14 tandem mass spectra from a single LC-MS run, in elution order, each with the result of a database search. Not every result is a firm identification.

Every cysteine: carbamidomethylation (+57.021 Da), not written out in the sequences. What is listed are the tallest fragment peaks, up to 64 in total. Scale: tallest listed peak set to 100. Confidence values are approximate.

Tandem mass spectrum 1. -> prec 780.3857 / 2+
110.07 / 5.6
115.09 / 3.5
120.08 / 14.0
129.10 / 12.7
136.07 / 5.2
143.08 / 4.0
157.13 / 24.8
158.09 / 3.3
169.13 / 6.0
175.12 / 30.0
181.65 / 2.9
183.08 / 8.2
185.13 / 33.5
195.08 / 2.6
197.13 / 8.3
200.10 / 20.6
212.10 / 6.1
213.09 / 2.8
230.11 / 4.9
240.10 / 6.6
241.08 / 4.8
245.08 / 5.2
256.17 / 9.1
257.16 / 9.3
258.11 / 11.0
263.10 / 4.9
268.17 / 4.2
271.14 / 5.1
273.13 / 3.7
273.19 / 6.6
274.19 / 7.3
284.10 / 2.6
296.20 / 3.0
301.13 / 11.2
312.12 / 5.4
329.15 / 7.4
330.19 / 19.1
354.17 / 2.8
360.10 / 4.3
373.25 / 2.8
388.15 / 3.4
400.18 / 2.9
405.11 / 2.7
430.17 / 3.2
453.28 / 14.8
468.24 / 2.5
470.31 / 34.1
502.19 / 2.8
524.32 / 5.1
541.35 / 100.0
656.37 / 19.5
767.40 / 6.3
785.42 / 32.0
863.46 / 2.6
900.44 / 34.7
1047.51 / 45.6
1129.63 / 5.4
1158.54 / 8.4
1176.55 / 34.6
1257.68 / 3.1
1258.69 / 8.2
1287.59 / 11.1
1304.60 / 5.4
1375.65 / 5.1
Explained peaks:
- y1, 175.12
- y2, 274.19
- y3, 373.25
- y4, 470.31
- y5, 541.35
- y6, 656.37
- y7, 785.42
- y8, 900.44
- y9, 1047.51
- y10, 1176.55
- y11, 1304.60
- y12, 1375.65
- b2, 185.13
- b3, 256.17
- y1-NH3, 158.09
- y2-NH3, 257.16
- y4-NH3, 453.28
- y5-NH3, 524.32
- y7-H2O, 767.40
- y10-H2O, 1158.54
- y11-NH3, 1287.59
- a2, 157.13
- internal-AA-CO, 115.09
- internal-AA, 143.08
- internal-PV-CO, 169.13
- internal-PV, 197.13
- internal-AQ, 200.10
- internal-QE-CO, 230.11
- internal-QE-H2O, 240.10
- internal-DE, 245.08
- internal-QE, 258.11
- internal-FD, 263.10
- internal-APV, 268.17
- internal-AAQ, 271.14
- internal-PVV, 296.20
- internal-AQE, 329.15
- internal-DED, 360.10
- internal-AAQE, 400.18
- imm. F, 120.08
Best match: LAAQEFDEDAPVVR
Probability: 0.99
Modifications: none; Monoisotopic mass: 1558.7627 Da; Intensity explained: 81%; Protein match: Elongation factor Tu (tuf, P9WNN1); Protein's organism: Mycobacterium tuberculosis; Cleavage: one end was not made by the enzyme

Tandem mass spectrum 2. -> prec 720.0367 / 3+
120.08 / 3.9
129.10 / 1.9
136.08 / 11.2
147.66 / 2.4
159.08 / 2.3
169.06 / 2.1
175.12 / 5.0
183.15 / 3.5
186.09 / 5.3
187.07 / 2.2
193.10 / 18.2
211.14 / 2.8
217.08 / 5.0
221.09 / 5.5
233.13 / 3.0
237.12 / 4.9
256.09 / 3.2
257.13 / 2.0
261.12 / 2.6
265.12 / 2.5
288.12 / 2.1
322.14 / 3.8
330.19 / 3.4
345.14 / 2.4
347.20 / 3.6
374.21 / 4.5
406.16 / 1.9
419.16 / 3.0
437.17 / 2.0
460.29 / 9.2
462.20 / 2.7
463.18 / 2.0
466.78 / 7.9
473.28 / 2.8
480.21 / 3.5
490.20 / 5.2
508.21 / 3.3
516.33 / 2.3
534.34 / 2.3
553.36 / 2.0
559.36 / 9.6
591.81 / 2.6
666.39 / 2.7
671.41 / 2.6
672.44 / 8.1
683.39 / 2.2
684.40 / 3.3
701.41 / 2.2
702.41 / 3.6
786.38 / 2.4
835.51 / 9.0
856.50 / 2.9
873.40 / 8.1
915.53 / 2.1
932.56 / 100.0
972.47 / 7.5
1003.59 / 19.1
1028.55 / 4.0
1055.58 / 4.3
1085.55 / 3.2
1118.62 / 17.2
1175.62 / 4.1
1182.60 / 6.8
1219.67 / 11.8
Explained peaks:
- y1, 175.12
- y9, 1055.58
- b2, 187.07
- b2-H2O, 169.06
- b3-H2O, 256.09
- a2, 159.08
Best match: DASVVCIVEEPKDIQAVER as its M+1 isotope
Probability: 0.40
Alternatives: other, probability 0.60

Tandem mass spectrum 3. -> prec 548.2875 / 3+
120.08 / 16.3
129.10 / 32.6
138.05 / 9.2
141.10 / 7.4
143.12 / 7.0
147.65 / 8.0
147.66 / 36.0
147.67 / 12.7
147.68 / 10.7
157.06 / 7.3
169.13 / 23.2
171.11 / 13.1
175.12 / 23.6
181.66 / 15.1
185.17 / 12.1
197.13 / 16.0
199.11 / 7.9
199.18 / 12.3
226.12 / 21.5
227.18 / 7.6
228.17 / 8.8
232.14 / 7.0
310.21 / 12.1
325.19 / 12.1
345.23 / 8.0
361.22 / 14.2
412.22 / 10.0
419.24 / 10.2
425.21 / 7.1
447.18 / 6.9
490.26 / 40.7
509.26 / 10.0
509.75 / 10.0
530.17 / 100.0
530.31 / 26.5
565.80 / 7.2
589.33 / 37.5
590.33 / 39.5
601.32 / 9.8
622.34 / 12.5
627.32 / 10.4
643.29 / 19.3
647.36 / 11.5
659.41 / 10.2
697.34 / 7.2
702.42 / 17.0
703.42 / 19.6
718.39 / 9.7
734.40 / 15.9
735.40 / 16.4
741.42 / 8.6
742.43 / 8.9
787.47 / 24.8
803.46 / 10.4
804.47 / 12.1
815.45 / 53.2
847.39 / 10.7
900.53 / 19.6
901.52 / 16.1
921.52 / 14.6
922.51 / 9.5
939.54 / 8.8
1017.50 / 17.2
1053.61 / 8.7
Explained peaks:
- y1, 175.12
- y7, 847.39
- y9, 1017.50
- y9++, 509.26
- y10++, 565.80
- y11++, 622.34
- y9++ M+1, 509.75
Best match: SDPVLLGIDDEAKNR as its M+1 isotope
Probability: 0.70
Alternatives: other, probability 0.30

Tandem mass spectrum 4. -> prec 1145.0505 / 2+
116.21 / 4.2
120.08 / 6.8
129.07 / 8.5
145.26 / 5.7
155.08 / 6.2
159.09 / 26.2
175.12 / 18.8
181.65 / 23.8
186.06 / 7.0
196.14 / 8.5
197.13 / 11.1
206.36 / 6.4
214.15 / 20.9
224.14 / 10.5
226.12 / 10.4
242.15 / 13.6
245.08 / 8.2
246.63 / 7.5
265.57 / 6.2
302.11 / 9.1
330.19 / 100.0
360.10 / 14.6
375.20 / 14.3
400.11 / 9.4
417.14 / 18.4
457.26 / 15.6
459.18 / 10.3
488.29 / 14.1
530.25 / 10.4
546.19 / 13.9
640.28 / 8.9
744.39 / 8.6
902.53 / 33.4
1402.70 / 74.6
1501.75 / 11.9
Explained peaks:
- y1, 175.12
- y3, 375.20
- y4, 488.29
- y8, 902.53
- y13, 1402.70
- b2, 242.15
- b2-H2O, 224.14
- b5-H2O, 640.28
- a2, 214.15
- internal-GA, 129.07
- internal-PG, 155.08
- internal-VP, 197.13
- internal-PGA, 226.12
- internal-DE, 245.08
- internal-WD, 302.11
- internal-DDE, 360.10
- internal-WDD, 417.14
- internal-DDEV, 459.18
- imm. W, 159.09
Best match: QIWDDEVPGACDSTLLIAER as its M+1 isotope
Probability: 0.90
Modifications: only the fixed ones; Monoisotopic mass: 2287.0791 Da; Intensity explained: 57%; Protein match: DNA polymerase III subunit alpha (dnaE1, P9WNT7); Protein's organism: Mycobacterium tuberculosis

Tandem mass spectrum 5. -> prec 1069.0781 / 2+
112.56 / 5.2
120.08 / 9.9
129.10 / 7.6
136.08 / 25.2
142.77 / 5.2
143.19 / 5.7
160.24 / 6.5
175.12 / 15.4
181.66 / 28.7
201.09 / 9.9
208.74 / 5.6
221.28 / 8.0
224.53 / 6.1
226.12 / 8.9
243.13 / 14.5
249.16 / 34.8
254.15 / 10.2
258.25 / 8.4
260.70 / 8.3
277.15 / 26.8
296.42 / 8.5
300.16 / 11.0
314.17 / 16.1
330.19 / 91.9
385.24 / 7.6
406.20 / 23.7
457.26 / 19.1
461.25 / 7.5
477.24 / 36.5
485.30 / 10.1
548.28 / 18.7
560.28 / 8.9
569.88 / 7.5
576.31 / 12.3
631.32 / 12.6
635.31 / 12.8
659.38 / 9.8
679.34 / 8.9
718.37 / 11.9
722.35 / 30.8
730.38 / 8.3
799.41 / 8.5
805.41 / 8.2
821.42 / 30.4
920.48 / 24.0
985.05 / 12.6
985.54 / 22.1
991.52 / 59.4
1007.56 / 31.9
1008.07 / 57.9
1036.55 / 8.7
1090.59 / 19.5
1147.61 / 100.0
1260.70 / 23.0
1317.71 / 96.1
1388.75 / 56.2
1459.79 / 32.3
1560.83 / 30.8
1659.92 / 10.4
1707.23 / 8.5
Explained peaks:
- y1, 175.12
- y4, 461.25
- y5, 548.28
- y6, 635.31
- y7, 722.35
- y8, 821.42
- y9, 920.48
- y10, 991.52
- y11, 1090.59
- y12, 1147.61
- y13, 1260.70
- y14, 1317.71
- y15, 1388.75
- y16, 1459.79
- y17, 1560.83
- y18, 1659.92
- b2, 277.15
- b3, 406.20
- b4, 477.24
- b5, 576.31
- b7-H2O, 730.38
- a2, 249.16
- internal-EA, 201.09
- internal-LE, 243.13
- internal-EAV, 300.16
- internal-LEA, 314.17
- imm. Y, 136.08
Best match: YLEAVTAAGLGVAVVSSSANTR as its M+1 isotope
Probability: 0.90
Modifications: none; Monoisotopic mass: 2135.1222 Da; Intensity explained: 62%; Protein match: Beta-phosphoglucomutase (Rv3400, P9WKZ7); Protein's organism: Mycobacterium tuberculosis

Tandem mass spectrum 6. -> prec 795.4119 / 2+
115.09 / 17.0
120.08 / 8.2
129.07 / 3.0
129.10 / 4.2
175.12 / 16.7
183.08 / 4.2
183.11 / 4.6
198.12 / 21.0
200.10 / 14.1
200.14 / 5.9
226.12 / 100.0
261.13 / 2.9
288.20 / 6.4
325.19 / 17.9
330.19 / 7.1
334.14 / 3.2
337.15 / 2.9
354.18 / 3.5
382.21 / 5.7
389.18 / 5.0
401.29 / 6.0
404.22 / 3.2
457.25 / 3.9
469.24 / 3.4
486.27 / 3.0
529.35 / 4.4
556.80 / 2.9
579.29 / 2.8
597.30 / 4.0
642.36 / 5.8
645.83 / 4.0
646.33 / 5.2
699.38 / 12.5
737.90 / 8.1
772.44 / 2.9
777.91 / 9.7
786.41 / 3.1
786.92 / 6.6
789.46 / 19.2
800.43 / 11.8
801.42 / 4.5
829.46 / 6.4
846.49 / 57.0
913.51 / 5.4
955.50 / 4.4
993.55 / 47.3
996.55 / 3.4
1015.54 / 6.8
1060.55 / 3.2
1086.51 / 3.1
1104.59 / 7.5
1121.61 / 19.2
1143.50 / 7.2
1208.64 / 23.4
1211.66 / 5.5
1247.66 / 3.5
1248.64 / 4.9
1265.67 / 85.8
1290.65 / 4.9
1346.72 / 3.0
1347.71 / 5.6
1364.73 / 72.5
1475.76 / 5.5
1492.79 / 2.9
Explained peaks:
- y4, 404.22
- y9, 955.50
- y11++, 597.30
- y12, 1290.65
- y12++, 645.83
- b2, 200.10
- y1-H2O, 129.10
- y9-H2O++, 469.24
- b2-NH3, 183.08
- imm. F, 120.08
- y12++ M+1, 646.33
Best match: AQVPTHSFAFVGAEK as its M+1 isotope
Probability: 0.45
Alternatives: other, probability 0.55

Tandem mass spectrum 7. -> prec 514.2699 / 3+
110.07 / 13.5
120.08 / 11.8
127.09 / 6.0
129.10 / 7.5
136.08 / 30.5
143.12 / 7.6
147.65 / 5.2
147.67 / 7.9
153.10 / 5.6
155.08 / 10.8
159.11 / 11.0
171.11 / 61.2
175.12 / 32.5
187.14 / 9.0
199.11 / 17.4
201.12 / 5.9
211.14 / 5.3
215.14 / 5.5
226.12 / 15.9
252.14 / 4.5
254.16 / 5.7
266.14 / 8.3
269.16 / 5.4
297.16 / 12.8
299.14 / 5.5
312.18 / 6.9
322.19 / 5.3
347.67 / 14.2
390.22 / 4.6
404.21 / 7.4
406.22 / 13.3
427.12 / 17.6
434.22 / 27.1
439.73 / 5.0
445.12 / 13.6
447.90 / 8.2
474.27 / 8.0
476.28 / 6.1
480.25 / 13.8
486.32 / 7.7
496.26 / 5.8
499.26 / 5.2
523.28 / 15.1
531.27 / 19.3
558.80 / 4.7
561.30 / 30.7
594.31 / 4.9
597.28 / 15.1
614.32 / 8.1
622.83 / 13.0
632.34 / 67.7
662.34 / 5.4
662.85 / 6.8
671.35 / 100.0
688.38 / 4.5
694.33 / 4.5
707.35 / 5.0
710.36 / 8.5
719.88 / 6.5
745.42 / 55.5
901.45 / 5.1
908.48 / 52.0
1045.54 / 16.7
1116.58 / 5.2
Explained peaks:
- y1, 175.12
- y4, 474.27
- y5, 561.30
- y6, 632.34
- y7, 745.42
- y8, 908.48
- y9, 1045.54
- y9++, 523.28
- y10, 1116.58
- y10++, 558.80
- y11++, 594.31
- y12++, 622.83
- y13++, 671.35
- y13+++, 447.90
- y14++, 719.88
- y14+++, 480.25
- b2, 199.11
- y13-H2O++, 662.34
- a2, 171.11
- internal-PG-CO, 127.09
- internal-PG, 155.08
- internal-PGA, 226.12
- internal-PGAA, 297.16
- internal-PGAAH, 434.22
- internal-PPGAAH, 531.27
- internal-PGAAHY, 597.28
- imm. H, 110.07
- imm. Y, 136.08
- y13-H2O++ M+1, 662.85
Best match: TPPGAAHYLASAIDR as its M+1 isotope
Probability: 0.99
Modifications: none; Monoisotopic mass: 1538.7841 Da; Intensity explained: 72%; Protein match: Arginine repressor (argR, P9WPY9); Protein's organism: Mycobacterium tuberculosis

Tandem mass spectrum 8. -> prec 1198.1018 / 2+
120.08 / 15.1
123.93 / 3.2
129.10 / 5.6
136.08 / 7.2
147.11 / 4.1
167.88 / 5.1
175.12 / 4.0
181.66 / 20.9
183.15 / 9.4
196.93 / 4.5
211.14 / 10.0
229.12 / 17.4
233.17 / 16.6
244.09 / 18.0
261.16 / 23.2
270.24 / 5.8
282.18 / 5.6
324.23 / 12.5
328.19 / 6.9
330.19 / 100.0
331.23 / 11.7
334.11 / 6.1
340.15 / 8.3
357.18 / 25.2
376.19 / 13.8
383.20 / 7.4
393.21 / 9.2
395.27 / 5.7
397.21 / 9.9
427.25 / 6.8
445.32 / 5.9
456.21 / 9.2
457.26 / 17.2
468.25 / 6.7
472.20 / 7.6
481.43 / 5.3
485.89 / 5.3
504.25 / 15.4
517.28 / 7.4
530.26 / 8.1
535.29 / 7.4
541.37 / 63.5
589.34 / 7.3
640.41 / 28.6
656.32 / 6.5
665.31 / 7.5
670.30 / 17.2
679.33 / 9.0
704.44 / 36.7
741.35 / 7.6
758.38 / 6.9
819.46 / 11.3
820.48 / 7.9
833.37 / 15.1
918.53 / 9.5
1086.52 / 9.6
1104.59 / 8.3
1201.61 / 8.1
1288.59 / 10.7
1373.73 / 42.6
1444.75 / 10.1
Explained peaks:
- y1, 147.11
- y3, 331.23
- y5, 541.37
- y6, 704.44
- y7, 819.46
- y8, 918.53
- y10, 1104.59
- y13, 1373.73
- y14, 1444.75
- b2, 261.16
- b3, 376.19
- b4, 504.25
- y1-H2O, 129.10
- a2, 233.17
- internal-PLL, 324.23
- internal-DAM[Oxidation], 334.11
- internal-LDQ, 357.18
- internal-PLLA, 395.27
- internal-PATAD, 456.21
- internal-DQLD, 472.20
- imm. F, 120.08
- imm. Y, 136.08
Best match: FLDQLDAM[Oxidation]APATADVDYPLLAK as its M+1 isotope
Probability: 0.99
Modifications: oxidation on M8; Monoisotopic mass: 2393.1825 Da; Intensity explained: 44%; Protein match: ATP synthase subunit b-delta (atpFH, P9WPV3); Protein's organism: Mycobacterium tuberculosis

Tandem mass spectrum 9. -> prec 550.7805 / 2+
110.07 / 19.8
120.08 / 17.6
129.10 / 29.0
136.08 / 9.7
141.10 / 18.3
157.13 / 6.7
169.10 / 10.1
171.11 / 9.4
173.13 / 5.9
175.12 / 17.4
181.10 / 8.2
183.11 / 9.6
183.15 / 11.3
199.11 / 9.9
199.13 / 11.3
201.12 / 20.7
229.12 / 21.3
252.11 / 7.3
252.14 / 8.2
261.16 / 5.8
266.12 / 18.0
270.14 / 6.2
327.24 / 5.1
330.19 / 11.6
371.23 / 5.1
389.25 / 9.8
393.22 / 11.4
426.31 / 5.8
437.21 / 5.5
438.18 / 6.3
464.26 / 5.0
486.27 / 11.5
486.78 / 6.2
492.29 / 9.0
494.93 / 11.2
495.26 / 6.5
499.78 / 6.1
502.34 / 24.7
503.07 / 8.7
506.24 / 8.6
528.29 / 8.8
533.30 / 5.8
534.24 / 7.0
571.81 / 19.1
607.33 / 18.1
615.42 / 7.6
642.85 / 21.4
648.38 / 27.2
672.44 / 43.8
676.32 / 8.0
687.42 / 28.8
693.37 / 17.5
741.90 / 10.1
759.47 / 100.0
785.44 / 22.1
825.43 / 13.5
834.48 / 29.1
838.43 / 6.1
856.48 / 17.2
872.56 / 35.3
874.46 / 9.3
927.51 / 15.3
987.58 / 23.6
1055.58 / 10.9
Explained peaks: no assignments
Best match: unknown

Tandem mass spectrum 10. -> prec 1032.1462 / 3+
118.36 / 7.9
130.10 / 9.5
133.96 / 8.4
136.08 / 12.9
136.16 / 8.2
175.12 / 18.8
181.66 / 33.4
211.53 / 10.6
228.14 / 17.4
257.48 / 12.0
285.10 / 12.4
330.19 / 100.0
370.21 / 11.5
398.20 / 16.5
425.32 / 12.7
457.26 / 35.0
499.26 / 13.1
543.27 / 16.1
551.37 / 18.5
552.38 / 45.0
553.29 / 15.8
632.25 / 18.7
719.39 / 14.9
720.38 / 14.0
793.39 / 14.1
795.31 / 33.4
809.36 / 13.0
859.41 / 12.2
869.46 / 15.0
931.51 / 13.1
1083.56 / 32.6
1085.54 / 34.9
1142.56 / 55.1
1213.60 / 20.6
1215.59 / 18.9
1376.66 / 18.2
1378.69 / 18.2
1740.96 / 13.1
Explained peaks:
- y1, 175.12
- y7, 719.39
- y11, 1085.54
- y11++, 543.27
- y12, 1142.56
- y13, 1213.60
- y14, 1376.66
- b2, 285.10
- b5, 632.25
- b6, 795.31
- y16-H2O++, 793.39
- imm. Y, 136.08
Best match: M[Oxidation]HFEAYPPEVNSANIYAGPGPDSMLAAAR as its M+2 isotope
Probability: 0.55
Alternatives: M[Oxidation]HFEAYPPEVN[Deamidated]SANIYAGPGPDSMLAAAR as its M+1 isotope, probability 0.20; M[Oxidation]HFEAYPPEVNSAN[Deamidated]IYAGPGPDSMLAAAR as its M+1 isotope, probability 0.15
A deamidated peptide is hard to tell from a heavier isotope of the unmodified one.
Protein match: PPE family protein PPE41 (PPE41, Q79FE1); Protein's organism: Mycobacterium tuberculosis

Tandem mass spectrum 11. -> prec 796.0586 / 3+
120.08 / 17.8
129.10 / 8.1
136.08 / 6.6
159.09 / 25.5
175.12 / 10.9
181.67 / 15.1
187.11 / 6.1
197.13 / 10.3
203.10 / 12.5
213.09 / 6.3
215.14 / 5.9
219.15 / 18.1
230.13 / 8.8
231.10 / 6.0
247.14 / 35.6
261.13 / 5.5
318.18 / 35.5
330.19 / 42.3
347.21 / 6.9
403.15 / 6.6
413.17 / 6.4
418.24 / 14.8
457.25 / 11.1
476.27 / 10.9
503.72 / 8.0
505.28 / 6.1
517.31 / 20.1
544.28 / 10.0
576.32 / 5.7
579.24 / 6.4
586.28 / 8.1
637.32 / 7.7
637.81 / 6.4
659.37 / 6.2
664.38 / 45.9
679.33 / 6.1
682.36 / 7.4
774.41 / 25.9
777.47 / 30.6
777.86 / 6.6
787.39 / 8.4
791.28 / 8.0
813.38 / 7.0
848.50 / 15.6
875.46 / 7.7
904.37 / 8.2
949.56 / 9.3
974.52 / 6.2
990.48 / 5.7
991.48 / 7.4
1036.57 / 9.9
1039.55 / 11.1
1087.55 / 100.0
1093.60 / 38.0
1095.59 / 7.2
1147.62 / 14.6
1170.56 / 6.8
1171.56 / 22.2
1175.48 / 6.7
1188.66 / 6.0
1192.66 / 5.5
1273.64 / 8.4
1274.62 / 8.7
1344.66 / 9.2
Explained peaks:
- y1, 175.12
- y3, 347.21
- y4, 418.24
- y5, 517.31
- y6, 664.38
- y7, 777.47
- y8, 848.50
- y9, 949.56
- y10, 1036.57
- y11, 1093.60
- y12, 1192.66
- b2, 231.10
- b4, 403.15
- b7, 791.28
- b8, 904.37
- y14-NH3++, 682.36
- b2-H2O, 213.09
- b11-H2O, 1175.48
- a2, 203.10
- internal-FVA, 318.18
- imm. F, 120.08
- imm. W, 159.09
Best match: TEGDSWDITTSVGSTALFVATAR as its M+1 isotope
Probability: 0.99
Modifications: none; Monoisotopic mass: 2384.1496 Da; Intensity explained: 40%; Protein match: Putative S-adenosyl-L-methionine-dependent methyltransferase Rv0281 (Rv0281, P9WFI9); Protein's organism: Mycobacterium tuberculosis

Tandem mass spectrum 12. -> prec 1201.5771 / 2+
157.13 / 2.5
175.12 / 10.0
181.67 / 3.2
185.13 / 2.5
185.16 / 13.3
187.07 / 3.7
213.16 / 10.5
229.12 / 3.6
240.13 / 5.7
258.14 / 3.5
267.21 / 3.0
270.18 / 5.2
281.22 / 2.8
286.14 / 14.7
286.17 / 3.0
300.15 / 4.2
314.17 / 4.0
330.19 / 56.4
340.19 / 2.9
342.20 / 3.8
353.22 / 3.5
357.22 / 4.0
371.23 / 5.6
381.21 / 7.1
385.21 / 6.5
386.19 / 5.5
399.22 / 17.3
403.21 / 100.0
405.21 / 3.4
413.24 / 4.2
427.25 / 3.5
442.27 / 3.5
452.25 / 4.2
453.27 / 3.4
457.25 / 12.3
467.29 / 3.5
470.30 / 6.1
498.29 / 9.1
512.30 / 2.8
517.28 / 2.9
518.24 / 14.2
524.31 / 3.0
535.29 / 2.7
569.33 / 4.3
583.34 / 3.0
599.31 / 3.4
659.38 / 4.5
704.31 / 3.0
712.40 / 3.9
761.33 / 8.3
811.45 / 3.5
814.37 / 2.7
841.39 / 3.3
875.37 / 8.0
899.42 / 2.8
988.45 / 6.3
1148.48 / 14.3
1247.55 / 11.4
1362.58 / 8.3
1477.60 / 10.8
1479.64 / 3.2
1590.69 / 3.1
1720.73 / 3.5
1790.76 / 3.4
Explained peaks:
- y1, 175.12
- y3, 403.21
- y4, 518.24
- y6, 704.31
- y7, 761.33
- y8, 875.37
- y9, 988.45
- y10, 1148.48
- y11, 1247.55
- y12, 1362.58
- y13, 1477.60
- y14, 1590.69
- y16, 1790.76
- b2, 213.16
- b3, 342.20
- b4, 399.22
- b5, 498.29
- b8, 811.45
- y3-NH3, 386.19
- b4-H2O, 381.21
- a2, 185.16
- a5, 470.30
- internal-LA-CO, 157.13
- internal-LA, 185.13
- internal-EG, 187.07
- internal-VE, 229.12
- internal-GVL, 270.18
- internal-VEG, 286.14
- internal-LAE, 314.17
- internal-VEGV, 385.21
- internal-LAEI, 427.25
Best match: LVEGVLAEIDDVCLNGADDPMR as its M+1 isotope
Probability: 0.99
Modifications: only the fixed ones; Monoisotopic mass: 2400.1301 Da; Intensity explained: 64%; Protein match: IscS-like cysteine desulfurase (iscS, P9WQ71); Protein's organism: Mycobacterium tuberculosis

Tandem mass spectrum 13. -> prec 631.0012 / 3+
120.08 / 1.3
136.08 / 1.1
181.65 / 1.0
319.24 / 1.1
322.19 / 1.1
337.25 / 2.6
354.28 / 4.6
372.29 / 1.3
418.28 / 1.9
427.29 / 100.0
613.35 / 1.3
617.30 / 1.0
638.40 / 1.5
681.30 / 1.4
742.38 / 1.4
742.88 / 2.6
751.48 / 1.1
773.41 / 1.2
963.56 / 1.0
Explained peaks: no assignments
Best match: unassigned

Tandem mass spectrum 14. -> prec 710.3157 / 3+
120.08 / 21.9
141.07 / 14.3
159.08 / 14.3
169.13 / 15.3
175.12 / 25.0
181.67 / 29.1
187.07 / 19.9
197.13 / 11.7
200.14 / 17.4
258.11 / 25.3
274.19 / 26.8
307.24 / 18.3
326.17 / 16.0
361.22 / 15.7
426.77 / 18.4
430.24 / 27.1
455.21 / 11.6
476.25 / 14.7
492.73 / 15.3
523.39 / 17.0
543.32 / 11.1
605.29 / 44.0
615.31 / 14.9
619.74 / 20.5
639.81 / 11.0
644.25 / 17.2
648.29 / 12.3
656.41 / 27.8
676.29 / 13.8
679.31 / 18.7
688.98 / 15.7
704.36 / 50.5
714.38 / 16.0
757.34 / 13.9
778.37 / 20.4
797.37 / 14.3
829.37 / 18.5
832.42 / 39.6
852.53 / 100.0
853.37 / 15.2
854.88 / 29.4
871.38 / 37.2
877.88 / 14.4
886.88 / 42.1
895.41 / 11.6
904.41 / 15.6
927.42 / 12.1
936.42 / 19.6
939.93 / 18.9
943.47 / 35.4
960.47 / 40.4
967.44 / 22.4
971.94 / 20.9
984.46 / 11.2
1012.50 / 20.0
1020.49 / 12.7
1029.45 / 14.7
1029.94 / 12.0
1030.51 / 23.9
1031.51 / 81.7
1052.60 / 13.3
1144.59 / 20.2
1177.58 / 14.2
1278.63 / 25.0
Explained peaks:
- y1, 175.12
- y2, 274.19
- y5, 679.31
- y6, 778.37
- y13++, 829.37
- y14++, 886.88
- y15++, 936.42
- y16++, 971.94
- y16+++, 648.29
- y17++, 1029.45
- b2, 187.07
- b3, 258.11
- y5-CH4SO, 615.31
- y6-CH4SO, 714.38
- y13-CH4SO++, 797.37
- y14-CH4SO++, 854.88
- y14-H2O++, 877.88
- y15-H2O++, 927.42
- y16-CH4SO++, 939.93
- a2, 159.08
- precursor-CH4SO+++, 688.98
Best match: ADAVDDEELLELVEM[Oxidation]EVR, carrying a calcium ion in place of two protons (+37.947 Da) at an undetermined site
Probability: 0.90
Protein match: Elongation factor Tu (tuf, P9WNN1); Protein's organism: Mycobacterium tuberculosis

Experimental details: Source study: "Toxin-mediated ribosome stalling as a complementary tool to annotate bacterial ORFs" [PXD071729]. Sampled organism(s): Mycobacterium tuberculosis H37Rv. The proteins had been digested by trypsin. Acquired on Orbitrap Eclipse.